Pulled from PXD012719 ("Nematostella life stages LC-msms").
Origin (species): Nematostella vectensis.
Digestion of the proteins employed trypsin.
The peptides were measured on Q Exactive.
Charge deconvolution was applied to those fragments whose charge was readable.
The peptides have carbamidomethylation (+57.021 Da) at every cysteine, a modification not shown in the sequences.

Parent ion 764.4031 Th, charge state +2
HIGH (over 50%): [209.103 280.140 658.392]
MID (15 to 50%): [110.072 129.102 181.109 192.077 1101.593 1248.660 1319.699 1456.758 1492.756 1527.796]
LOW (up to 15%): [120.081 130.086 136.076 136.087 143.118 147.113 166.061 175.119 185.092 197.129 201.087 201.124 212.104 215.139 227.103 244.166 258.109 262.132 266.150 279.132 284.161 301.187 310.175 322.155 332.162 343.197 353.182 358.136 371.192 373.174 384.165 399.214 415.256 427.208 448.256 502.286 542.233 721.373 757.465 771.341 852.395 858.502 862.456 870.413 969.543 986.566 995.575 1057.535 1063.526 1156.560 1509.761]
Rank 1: AHAFDQTVPLFGPK
How sure: 99%
PTMs: none
Calculated monoisotopic mass: 1526.7882 Da
Precursor error: +2.3 ppm
Intensity explained: 74%
Source protein: Uncharacterized protein (NEMVEDRAFT_v1g200105, A7RPE6)
Position in protein: 1230-1243
Protein's organism: Nematostella vectensis
Observed mass: 1526.792 Da
Assigned peaks:
imm. H 110.07
imm. F 120.08
y1-H2O+ 129.10
y1-NH3+ 130.09
y1+ 147.11
a2+ 181.11
int. VP 197.13
int. TV 201.12
b2+ 209.10
y2+ 244.17
b3-H2O+ 262.13
b3+ 280.14
y3-NH3+ 284.16
y3+ 301.19
a4+ 399.21
b4+ 427.21
y4+ 448.26
b5+ 542.23
y6+ 658.39
y7+ 757.47
b7+ 771.34
b8-H2O+ 852.40
y8+ 858.50
b8+ 870.41
y9-NH3+ 969.54
y9+ 986.57
b10-NH3+ 1063.53
y10+ 1101.59
y11+ 1248.66
y12+ 1319.70
y13+ 1456.76
prec+ 1527.80